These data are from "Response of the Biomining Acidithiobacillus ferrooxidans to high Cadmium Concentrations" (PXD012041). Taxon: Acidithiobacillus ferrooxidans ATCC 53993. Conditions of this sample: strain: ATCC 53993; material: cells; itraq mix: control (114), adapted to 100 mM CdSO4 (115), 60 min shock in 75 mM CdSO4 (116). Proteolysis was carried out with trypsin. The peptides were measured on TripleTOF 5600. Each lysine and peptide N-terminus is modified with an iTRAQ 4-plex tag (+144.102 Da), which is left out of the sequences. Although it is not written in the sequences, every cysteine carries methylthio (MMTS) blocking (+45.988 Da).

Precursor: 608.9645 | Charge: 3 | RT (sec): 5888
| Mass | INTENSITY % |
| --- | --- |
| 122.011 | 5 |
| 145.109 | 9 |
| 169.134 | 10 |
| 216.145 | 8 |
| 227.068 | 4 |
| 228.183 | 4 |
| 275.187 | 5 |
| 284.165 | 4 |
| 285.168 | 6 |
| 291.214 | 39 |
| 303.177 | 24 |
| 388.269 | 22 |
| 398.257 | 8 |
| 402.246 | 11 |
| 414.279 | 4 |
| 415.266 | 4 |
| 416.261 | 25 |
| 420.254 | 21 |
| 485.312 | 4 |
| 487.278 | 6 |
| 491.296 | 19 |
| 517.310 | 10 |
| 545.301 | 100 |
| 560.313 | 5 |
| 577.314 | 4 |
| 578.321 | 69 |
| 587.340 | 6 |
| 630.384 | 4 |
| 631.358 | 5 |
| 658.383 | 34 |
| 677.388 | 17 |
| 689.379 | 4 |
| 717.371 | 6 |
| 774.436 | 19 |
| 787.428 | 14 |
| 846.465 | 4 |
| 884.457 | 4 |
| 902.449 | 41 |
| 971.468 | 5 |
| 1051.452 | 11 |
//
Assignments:
291.214: y1+
420.254: y2+
491.296: y3+
578.321: y4+
677.388: y5+
774.436: y6+
216.145: b1+
303.177: b2+
416.261: b3+
545.301: b4+
658.383: b5+
787.428: b6+
902.449: b7+
1051.452: b8+
402.246: y2-H2O+
560.313: y4-H2O+
285.168: b2-H2O+
275.187: a2+
388.269: a3+
517.310: a4+
145.109: whole tag
Match: ASIEIEDCPVSAEK, probability 99%
Mods: only the fixed ones
Formula: C71[13C]6H129N17[15N]2O27S2
Calculated mass: 1823.8889 Da
Share of listed intensity explained: 84%
Cleavages seen: 13 of 13
From protein: Aspartyl/glutamyl-tRNA(Asn/Gln) amidotransferase subunit B (gatB, A0A2W1KDT3)
Location: 356-369
Precursor neutral mass: 1823.872 Da
Order not shown by the fragments: none